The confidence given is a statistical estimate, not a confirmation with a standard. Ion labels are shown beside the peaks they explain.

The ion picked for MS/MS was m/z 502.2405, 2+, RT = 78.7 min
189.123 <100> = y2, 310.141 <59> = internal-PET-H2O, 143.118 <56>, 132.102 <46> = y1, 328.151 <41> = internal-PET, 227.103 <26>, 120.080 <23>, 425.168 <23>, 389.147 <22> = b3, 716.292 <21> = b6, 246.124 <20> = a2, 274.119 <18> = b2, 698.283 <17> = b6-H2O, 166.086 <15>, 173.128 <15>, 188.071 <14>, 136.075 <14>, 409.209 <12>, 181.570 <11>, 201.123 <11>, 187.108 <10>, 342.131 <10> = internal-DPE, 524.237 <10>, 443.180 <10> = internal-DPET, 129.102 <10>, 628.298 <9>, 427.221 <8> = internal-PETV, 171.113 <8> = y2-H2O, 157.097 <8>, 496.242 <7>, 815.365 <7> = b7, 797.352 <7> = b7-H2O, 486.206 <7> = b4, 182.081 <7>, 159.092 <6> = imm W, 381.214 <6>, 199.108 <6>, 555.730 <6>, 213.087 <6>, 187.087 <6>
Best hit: SWDPETVGL 99%
Mods: none; Intensity explained: 57%; Bonds covered: 6 of 8; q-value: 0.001; Organism: Homo sapiens; Precursor neutral mass: 1002.466 Da

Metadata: Species sampled: Homo sapiens. Digestion was done with chymotrypsin. Spectra were acquired by HCD fragmentation; the instrument was Orbitrap Eclipse.